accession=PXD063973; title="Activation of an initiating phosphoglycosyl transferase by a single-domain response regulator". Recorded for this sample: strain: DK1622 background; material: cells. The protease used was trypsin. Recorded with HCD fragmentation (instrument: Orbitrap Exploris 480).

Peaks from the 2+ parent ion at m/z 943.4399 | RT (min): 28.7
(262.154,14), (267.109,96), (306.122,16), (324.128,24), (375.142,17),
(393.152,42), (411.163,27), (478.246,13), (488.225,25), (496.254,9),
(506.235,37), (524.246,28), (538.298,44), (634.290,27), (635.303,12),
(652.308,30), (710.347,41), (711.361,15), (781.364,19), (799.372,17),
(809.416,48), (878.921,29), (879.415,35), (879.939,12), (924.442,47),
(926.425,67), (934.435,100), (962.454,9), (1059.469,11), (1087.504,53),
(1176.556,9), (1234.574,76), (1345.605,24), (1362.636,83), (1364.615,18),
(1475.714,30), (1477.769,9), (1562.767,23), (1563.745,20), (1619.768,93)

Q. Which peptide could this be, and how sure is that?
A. EHGSIQFYDVGDYLSR
Assignment confidence: confident

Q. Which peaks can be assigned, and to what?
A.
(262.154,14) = y2, (267.109,96) = b2, (306.122,16) = b3-H2O, (324.128,24) = b3, (375.142,17) = ?,
(393.152,42) = b4-H2O, (411.163,27) = b4, (478.246,13) = ?, (488.225,25) = ?, (496.254,9) = a5,
(506.235,37) = b5-H2O, (524.246,28) = b5, (538.298,44) = y4, (634.290,27) = b6-H2O, (635.303,12) = ?,
(652.308,30) = b6, (710.347,41) = y6, (711.361,15) = ?, (781.364,19) = b7-H2O, (799.372,17) = b7,
(809.416,48) = y7, (878.921,29) = y15++, (879.415,35) = y15++ M+1, (879.939,12) = ?, (924.442,47) = y8,
(926.425,67) = ?, (934.435,100) = precursor-H2O++, (962.454,9) = ?, (1059.469,11) = ?, (1087.504,53) = y9,
(1176.556,9) = ?, (1234.574,76) = y10, (1345.605,24) = y11-NH3, (1362.636,83) = y11, (1364.615,18) = ?,
(1475.714,30) = y12, (1477.769,9) = ?, (1562.767,23) = y13, (1563.745,20) = ?, (1619.768,93) = y14

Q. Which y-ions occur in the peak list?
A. y2, y4, y6, y7, y8, y9, y10, y11, y12, y13, y14 and y15.

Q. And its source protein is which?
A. Restriction/modification enzyme (MXAN_1808, Q1DBB9), residues 1166 to 1181.

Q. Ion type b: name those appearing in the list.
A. b2, b3, b4, b5, b6 and b7.

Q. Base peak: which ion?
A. For m/z 934.435, the assignment is precursor-H2O++: the whole peptide after loss of water.